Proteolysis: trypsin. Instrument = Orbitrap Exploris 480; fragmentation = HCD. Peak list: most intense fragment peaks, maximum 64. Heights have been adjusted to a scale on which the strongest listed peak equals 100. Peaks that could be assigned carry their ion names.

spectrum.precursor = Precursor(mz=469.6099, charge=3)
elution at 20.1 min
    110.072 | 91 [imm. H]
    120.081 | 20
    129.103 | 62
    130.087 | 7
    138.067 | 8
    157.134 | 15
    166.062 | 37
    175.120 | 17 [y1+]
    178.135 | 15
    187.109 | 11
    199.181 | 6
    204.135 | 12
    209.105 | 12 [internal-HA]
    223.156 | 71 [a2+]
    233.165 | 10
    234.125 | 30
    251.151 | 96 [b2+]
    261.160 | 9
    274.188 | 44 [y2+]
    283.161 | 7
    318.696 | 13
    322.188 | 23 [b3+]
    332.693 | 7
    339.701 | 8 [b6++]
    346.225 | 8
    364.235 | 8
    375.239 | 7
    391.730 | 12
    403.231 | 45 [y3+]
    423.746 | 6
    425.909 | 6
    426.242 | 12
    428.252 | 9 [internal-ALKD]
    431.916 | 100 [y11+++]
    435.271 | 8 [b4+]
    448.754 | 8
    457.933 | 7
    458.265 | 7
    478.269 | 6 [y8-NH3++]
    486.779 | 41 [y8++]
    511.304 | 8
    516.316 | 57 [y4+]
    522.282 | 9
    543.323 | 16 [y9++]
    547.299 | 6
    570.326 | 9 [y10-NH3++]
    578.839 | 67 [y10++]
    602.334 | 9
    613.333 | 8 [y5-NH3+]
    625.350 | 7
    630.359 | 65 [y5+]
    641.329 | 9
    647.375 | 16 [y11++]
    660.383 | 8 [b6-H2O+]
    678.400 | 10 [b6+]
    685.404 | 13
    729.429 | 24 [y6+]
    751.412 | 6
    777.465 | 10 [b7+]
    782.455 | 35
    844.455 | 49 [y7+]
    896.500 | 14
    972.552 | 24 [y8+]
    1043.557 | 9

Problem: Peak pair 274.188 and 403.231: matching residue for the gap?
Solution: Gap of 129.043 observed, consistent with residue mass 129.043 for glutamate (E).

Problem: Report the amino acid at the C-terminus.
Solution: Arginine, i.e. R.

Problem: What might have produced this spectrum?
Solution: LHALKDVNLEVR, probability 99%